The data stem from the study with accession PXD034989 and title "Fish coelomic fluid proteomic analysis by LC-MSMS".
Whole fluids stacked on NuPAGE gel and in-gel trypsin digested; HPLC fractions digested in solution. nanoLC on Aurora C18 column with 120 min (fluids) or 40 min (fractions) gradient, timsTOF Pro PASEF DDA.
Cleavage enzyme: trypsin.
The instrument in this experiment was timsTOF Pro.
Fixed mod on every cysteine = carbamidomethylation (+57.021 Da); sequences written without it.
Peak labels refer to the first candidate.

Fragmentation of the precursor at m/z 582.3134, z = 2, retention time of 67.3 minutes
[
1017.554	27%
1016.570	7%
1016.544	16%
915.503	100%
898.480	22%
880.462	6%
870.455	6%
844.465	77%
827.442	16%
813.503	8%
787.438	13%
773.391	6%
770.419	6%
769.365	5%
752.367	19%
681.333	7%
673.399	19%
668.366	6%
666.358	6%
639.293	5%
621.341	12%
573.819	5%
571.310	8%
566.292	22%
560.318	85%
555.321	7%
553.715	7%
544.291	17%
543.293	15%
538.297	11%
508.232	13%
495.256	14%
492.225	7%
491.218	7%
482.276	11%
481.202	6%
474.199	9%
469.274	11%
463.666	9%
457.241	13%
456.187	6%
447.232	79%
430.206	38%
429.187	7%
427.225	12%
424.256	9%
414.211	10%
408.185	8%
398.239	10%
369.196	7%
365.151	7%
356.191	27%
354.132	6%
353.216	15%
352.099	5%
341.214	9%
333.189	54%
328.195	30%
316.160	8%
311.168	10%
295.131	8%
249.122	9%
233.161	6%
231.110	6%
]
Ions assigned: 231.110 b2-H2O, 249.122 b2, 316.160 y2-NH3, 333.189 y2, 341.214 internal NIL, 356.191 internal AGNI, 398.239 internal GNIL, 414.211 internal LNW, 430.206 y3-NH3, 447.232 y3, 474.199 b5-NH3, 491.218 b5, 543.293 y4-NH3, 560.318 y4, 673.399 y5, 770.419 y6-NH3, 787.438 y6, 827.442 y7-NH3, 844.465 y7, 898.480 y8-NH3, 915.503 y8, 1016.544 y9
ID: FTAGNILNWK (near certain)
Modified residues: none
Monoisotopic mass: 1162.6135 Da
Precursor error: -1.1 ppm
Intensity explained: 60%
Backbone bonds with an ion: 8 of 9
Observed mass: 1162.612 Da
Residues whose order the peaks leave open: W9-K10